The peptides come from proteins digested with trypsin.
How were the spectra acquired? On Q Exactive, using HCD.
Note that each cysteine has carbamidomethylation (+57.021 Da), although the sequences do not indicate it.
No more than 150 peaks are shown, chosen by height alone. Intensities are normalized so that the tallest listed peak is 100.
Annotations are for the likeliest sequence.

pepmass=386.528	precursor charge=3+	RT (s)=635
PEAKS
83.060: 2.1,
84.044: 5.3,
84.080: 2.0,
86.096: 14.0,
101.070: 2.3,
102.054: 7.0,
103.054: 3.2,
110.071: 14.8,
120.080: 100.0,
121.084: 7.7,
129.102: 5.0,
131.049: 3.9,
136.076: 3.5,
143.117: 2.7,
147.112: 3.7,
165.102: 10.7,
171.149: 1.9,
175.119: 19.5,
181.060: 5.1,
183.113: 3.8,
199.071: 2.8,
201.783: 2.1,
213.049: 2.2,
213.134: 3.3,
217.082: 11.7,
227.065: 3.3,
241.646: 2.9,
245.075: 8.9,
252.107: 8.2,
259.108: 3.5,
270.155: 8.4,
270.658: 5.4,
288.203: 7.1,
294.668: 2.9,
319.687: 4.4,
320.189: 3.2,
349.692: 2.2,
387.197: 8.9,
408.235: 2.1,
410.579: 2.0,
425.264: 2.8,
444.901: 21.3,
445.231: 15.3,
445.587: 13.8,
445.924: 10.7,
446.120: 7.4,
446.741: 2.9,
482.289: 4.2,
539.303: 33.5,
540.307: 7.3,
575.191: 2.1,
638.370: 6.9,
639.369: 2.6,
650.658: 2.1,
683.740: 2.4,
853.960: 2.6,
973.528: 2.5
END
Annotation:
ion	m/z
immonium E-H2O	84.044
immonium L/I	86.096
immonium Q	101.070
immonium E	102.054
immonium H	110.071
immonium F	120.080
immonium F 13C	121.084
y1	175.119
y3++	213.134
int(DE-CO)	217.082
int(DE-H2O)	227.065
y4++	241.646
int(DE)	245.075
int(GGH)	252.107
b2-NH3	259.108
y5++	270.155
y5++ 13C	270.658
y2	288.203
y6++	319.687
y6++ 13C	320.189
y3-NH3	408.235
y3	425.264
y4	482.289
y5	539.303
y5 13C	540.307
y6	638.370
y6 13C	639.369
Best hit: FQDEVGGHIR 50%; else FQDEVGGHLR 50%
Neutral mass: 1156.562 Da